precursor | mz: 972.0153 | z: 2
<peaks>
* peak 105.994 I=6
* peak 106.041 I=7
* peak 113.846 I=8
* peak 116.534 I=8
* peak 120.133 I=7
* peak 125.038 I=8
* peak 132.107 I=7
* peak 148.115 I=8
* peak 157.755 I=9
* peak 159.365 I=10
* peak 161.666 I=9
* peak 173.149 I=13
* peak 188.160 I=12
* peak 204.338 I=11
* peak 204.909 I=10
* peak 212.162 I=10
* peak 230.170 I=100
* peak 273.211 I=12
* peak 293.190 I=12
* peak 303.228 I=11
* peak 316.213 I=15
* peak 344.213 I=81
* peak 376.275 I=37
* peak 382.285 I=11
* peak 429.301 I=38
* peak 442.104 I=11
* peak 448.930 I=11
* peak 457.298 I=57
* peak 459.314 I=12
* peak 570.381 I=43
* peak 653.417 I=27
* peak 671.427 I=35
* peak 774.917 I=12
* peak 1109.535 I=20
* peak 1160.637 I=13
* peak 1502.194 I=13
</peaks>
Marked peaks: 230.170 [cleaved tag] | 344.213 [b_1] | 376.275 [y_1] | 429.301 [a_2] | 457.298 [b_2] | 570.381 [b_3] | 653.417 [b_4-H2O] | 671.427 [b_4] | 1109.535 [y_8-CH4SO] | 1160.637 [b_9]
Putative IDs:
* (tmt)-NLLTVTSSDEM(ox)MK(tmt)	toss-up
* (tmt)-NLLTVTSSDEMM(ox)K(tmt)	toss-up
Protein match: DNA-dependent protein kinase catalytic subunit (PRKDC, P78527) | Location: 869-881 | Observed mass: 1942.016 Da

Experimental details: The sample was sourced from Homo sapiens. Sample details: material: secretome (cell culture supernatant). Enzymatic digestion was performed using trypsin. The measurements were made on Q Exactive.